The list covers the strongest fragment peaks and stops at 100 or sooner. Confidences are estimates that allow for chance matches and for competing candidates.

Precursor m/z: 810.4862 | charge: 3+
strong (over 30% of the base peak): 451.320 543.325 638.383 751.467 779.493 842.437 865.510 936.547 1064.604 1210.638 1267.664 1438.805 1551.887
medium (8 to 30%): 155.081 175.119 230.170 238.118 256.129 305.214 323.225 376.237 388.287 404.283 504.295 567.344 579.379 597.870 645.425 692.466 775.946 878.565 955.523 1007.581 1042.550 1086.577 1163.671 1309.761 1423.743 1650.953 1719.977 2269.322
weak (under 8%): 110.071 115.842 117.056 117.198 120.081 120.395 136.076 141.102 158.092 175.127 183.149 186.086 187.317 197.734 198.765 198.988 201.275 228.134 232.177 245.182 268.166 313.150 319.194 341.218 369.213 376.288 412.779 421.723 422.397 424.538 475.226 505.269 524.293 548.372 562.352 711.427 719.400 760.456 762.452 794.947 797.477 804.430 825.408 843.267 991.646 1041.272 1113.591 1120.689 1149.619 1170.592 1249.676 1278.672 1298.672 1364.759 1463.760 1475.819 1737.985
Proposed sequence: (+304.21)-SK(+304.21)QLEDELVSLQK(+304.21) - 0.99
Intensity explained: 25%; Cleavages seen: 10 of 12; Organism: Mus musculus; Order not fixed by the main ion series: S1-K2, Q3-L4
Peaks accounted for:
ion	m/z
b(7)	1438.805
y(1)	451.320
y(4)	779.493
b(8)	1551.887
b(6)	1309.761
cleaved tag	305.214
y(2)	579.379
b(9)	1650.953
b(10)-H2O	1719.977
y(5)	878.565
y(3)	692.466
b(5)^2	597.870
y(6)	991.646
y(7)	1120.689
y(2)-NH3	562.352
b(2)^2	412.779
b(10)	1737.985
y(9)	1364.759
y(11)-NH3^2	794.947

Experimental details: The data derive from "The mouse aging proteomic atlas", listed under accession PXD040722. The material is from Mus musculus. Conditions of this sample: strain: C57BL/6J; genotype: wild type; mixed in run: ages 6, 15, 24 and 30 months. Protease used: trypsin. Measurements were performed with Orbitrap Fusion Lumos as the instrument.